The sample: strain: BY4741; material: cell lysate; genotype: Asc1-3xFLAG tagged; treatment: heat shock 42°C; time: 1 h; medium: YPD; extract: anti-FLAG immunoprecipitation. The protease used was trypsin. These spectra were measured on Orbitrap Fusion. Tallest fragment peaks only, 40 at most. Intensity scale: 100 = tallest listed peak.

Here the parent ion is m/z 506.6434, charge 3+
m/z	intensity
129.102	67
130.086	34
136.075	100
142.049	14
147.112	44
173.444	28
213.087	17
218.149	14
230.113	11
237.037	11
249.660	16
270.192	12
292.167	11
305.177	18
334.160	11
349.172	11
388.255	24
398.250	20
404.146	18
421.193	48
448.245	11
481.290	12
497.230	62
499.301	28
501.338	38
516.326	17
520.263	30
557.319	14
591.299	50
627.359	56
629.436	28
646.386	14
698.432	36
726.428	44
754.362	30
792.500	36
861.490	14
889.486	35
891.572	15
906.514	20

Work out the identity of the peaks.
- y1-H2O, 129.102
- y1-NH3, 130.086
- imm Y, 136.075
- y1, 147.112
- y2, 218.149
- internal-QT, 230.113
- b2, 270.192
- internal-YK, 292.167
- b5-H2O++, 305.177
- y4, 388.255
- b3, 398.250
- b4-H2O, 481.290
- b4, 499.301
- y5, 501.338
- b9-NH3++, 557.319
- b5, 627.359
- y6, 629.436
- a6, 698.432
- b6, 726.428
- y7, 792.500
- a7, 861.490
- b7, 889.486
- y8, 891.572

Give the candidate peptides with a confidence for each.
{"RLQTQVYKLGLAK": "near certain"}

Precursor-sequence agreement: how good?
The expected m/z is 506.6436, making the error -0.4 ppm.

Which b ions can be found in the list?
b2, b3, b4, b5, b6 and b7.

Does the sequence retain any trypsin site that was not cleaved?
Uncut after R1 and K8; total 2.